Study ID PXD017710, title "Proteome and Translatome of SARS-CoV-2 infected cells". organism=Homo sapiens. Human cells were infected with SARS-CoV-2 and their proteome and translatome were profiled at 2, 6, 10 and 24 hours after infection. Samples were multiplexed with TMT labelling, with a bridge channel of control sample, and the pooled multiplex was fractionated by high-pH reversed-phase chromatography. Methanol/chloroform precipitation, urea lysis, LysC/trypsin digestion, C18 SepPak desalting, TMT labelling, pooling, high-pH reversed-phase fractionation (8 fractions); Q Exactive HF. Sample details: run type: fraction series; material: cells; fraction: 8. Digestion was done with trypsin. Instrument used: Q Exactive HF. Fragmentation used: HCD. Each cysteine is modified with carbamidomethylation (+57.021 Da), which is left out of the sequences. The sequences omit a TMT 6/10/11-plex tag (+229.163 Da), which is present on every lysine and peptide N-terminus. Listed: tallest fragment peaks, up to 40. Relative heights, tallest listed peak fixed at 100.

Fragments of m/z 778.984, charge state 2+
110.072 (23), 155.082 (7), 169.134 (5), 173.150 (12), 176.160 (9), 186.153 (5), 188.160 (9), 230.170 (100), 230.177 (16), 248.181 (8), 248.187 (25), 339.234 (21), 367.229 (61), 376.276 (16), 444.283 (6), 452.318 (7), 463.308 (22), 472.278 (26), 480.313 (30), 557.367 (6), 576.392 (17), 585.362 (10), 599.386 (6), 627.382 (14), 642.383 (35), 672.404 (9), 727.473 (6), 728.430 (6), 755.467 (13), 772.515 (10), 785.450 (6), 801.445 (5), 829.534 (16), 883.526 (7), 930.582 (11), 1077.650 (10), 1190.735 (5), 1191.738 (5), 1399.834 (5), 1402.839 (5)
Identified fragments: 376.276: y(1) | 463.308: y(2) | 576.392: y(3) | 772.515: y(5) | 829.534: y(6) | 930.582: y(7) | 1077.650: y(8) | 1190.735: y(9) | 367.229: b(1) | 480.313: b(2) | 627.382: b(3) | 728.430: b(4) | 785.450: b(5) | 339.234: a(1) | 452.318: a(2) | 599.386: a(3) | 155.082: int(GP) | 110.072: imm H | 230.170: cleaved tag | 1191.738: y(9) M+1
Shortlist:
  HLFTGPVLSK | very high
Modifications: only the fixed ones; Explained intensity: 64%; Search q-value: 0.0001; Source protein: Fumarylacetoacetase (FAH, P16930); Position in protein: 48-57; Measured neutral mass: 1555.953 Da; Order not shown by the fragments: P6-V7